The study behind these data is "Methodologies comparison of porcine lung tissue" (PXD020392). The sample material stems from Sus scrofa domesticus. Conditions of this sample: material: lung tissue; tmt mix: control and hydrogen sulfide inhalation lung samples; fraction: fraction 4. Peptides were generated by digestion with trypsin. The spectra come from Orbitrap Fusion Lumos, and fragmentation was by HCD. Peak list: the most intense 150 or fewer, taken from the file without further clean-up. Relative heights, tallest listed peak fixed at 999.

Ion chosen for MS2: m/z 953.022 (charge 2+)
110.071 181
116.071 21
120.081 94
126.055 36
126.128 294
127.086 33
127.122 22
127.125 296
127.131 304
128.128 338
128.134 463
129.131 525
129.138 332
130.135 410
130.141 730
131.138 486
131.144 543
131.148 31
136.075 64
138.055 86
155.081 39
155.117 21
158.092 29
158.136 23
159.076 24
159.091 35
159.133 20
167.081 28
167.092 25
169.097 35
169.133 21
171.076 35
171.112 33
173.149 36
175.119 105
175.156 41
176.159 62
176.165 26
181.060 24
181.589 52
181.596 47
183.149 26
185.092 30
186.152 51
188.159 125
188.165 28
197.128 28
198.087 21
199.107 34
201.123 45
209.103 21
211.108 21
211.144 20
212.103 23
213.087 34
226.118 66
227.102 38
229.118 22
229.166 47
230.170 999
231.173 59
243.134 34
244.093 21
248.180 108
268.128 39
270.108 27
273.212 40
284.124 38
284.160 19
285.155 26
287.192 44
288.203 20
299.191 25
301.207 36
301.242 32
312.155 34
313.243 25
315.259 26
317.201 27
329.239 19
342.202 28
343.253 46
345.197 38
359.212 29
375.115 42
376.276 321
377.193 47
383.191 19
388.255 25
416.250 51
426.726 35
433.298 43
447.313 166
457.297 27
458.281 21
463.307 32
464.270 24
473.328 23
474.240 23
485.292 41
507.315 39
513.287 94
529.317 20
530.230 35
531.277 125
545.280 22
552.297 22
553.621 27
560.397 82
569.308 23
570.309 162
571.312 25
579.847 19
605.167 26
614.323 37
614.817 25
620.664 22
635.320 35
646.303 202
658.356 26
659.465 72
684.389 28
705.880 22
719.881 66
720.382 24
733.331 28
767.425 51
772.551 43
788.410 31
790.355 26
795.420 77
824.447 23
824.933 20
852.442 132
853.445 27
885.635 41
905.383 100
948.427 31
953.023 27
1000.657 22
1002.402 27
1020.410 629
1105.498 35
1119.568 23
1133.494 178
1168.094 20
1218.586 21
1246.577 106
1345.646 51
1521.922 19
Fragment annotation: reporter ion 126.128 | reporter ion 127.122 | reporter ion 127.125 | reporter ion 127.131 | reporter ion 128.128 | reporter ion 128.134 | reporter ion 129.131 | reporter ion 129.138 | reporter ion 130.135 | reporter ion 130.141 | reporter ion 131.138 | reporter ion 131.144 | reporter ion 131.148 | W immonium 159.091 | whole tag 230.170 | whole tag M+1 231.173 | internal DII 342.202 | internal DDSG 375.115 | y1 376.276 | a1 388.255 | b1 416.250 | y2 447.313 | b2 531.277 | y3 560.397 | b3 646.303 | y4 659.465 | b4 733.331 | y5 772.551 | b5 790.355 | y6 885.635 | b6 905.383 | parent++ 953.023 | y7 1000.657 | b7-H2O 1002.402 | b7 1020.410 | a8 1105.498 | b8 1133.494 | a9 1218.586 | b9 1246.577 | b10 1345.646
Suggested sequence: [TMT6plex]-WDDSGN[Deamidated]DIIVLAK[TMT6plex] - confident
Modifications: a TMT 6/10/11-plex tag on the N-terminus, deamidation on N6 and a TMT 6/10/11-plex tag on K13; Formula: C80[13C]8H139N17[15N]2O27; Monoisotopic mass: 1904.0297 Da; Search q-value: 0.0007; Residues the ladder does not order: none